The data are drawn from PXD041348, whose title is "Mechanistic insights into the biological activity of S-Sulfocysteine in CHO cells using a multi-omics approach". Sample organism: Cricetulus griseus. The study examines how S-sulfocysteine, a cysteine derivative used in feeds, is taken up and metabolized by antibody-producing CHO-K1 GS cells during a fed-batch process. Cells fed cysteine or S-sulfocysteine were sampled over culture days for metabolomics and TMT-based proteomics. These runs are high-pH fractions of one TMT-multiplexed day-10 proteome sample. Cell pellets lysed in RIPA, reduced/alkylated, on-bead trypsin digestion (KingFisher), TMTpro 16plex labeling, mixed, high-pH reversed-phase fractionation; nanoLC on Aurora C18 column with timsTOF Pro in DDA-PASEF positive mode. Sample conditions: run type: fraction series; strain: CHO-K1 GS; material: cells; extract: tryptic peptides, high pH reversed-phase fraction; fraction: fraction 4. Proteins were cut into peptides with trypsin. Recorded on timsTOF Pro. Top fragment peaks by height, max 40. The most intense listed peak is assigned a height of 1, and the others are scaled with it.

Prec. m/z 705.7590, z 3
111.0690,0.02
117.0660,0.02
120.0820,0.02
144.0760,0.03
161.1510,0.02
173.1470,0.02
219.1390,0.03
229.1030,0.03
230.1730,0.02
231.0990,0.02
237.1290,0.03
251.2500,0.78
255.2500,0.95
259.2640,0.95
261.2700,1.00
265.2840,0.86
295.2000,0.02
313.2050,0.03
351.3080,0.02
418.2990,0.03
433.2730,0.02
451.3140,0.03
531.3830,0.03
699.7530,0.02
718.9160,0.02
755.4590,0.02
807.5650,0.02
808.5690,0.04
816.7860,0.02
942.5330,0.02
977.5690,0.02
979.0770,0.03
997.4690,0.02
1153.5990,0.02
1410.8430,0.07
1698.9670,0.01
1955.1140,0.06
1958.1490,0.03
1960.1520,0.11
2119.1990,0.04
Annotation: 531.38: b2; 418.30: b1; 451.31: y1; 718.92: b7^2; 699.75: precursor-H2O^3
Match: [+304.2071]-LLK[+304.2071]PEC[+57.0215]SLDK[+304.2071] - 0.90
Modifications: a TMTpro tag on the N-terminus, a TMTpro tag on K3, carbamidomethylation on C6 and a TMTpro tag on K10
Molecular formula: C76[13C]21H166N16[15N]6O26S
Monoisotopic mass: 2114.2591 Da
Mass error: -1.9 ppm
Cleavages seen: 4 of 9
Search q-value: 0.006
Precursor neutral mass: 2114.255 Da
Residues whose order the peaks leave open: K3-S7, L8-D9